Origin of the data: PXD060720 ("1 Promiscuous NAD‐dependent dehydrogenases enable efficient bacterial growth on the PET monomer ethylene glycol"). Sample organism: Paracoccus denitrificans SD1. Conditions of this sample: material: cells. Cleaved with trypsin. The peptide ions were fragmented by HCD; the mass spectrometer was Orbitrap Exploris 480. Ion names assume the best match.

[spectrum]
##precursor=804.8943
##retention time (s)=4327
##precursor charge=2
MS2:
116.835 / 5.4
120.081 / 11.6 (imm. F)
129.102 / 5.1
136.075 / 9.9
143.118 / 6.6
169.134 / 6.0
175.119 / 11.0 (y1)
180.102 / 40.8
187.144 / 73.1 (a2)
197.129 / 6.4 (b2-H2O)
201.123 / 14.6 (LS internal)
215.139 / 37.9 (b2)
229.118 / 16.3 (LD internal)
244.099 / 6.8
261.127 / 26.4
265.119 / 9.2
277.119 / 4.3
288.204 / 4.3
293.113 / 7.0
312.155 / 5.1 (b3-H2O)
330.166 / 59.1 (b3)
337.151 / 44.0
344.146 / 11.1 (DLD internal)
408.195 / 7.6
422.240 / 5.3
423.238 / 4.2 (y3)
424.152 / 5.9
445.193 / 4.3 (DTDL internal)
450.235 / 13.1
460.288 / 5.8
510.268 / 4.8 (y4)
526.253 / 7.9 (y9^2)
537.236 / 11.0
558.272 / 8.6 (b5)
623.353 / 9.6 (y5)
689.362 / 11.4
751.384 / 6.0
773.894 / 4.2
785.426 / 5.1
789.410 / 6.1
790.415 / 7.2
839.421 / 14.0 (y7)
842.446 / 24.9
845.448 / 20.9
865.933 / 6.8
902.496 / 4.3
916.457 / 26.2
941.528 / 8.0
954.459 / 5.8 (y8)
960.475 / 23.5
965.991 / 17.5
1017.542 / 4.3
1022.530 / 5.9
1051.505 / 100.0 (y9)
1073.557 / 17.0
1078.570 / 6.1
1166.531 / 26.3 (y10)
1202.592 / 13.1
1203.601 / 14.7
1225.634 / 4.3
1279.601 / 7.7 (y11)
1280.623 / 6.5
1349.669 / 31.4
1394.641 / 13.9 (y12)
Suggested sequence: TLDLDPDTDLSFTR
Posterior probability: 99%
Modified residues: none; Formula: C69H109N17O27; Theoretical neutral mass: 1607.7679 Da; Precursor mass error: +3.8 ppm; Share of listed intensity explained: 48%; Backbone bonds with an ion: 10 of 13; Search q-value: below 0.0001; Protein match: Activator of Hsp90 ATPase 1 family protein (Pden_1215, A1B1C6); Taxon: Paracoccus denitrificans; Measured neutral mass: 1607.774 Da